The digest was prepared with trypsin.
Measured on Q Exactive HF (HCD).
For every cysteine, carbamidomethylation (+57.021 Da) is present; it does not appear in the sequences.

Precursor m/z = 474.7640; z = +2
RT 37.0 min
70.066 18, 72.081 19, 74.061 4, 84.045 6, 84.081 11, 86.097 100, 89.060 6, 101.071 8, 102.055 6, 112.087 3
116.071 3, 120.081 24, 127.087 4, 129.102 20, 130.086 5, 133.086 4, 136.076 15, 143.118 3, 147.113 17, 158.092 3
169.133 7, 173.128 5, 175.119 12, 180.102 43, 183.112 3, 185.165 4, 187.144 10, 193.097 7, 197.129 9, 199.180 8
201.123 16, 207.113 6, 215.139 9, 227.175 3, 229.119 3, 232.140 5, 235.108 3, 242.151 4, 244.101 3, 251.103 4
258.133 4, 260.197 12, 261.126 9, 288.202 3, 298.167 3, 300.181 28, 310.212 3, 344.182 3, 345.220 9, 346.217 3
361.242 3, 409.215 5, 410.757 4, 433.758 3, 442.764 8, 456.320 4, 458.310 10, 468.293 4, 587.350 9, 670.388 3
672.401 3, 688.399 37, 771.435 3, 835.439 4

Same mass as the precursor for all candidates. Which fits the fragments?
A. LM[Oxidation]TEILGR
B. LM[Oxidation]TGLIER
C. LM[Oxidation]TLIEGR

A fits best.

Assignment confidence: 99%
Annotated peaks:
74.061: immonium T
84.045: immonium E-H2O
86.097: immonium L/I
102.055: immonium E
112.087: immonium R-NH3
158.092: y1-NH3
175.119: y1
197.129: b2-CH4SO
232.140: y2
261.126: b2
344.182: internal-TEI
345.220: y3
409.215: y7-H2O++
442.764: parent-CH4SO++
458.310: y4
587.350: y5
670.388: y6-H2O
688.399: y6
771.435: y7-CH4SO
835.439: y7